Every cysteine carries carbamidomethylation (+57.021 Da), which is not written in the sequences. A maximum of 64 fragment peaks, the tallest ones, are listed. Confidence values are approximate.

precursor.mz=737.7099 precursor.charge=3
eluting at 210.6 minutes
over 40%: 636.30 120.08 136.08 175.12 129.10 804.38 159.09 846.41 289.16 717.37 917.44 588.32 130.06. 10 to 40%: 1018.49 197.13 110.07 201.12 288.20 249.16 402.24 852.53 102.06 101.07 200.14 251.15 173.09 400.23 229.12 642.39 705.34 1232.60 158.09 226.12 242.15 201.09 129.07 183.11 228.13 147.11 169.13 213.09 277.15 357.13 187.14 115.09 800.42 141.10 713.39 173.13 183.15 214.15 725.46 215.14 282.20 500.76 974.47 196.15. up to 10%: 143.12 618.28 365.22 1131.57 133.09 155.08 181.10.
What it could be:
- LYPPTAGPDPALTAEEWLGGR: 99%
Modified residues: none | Calculated monoisotopic mass: 2210.1008 Da | Share of listed intensity explained: 37% | Neutral mass: 2210.108 Da | Order not shown by the fragments: L1-Y2, P3-A11
Identified fragments:
immonium Y 136.08
y1 175.12
immonium W 159.09
y7 846.41
y3 289.16
y6 717.37
y8 917.44
y5 588.32
y9 1018.49
a2 249.16
y4 402.24
immonium E 102.06
y1-NH3 158.09
int. AGP 226.12
int. LGG 228.13
b2 277.15
y10 1131.57

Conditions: Sample organism: Homo sapiens. Sample details: material: peripheral blood mononuclear cells; treatment: inflammatory stimulation; extract: nuclear proteins; method: Q Exactive LC-MS/MS. The spectra were recorded with HCD fragmentation.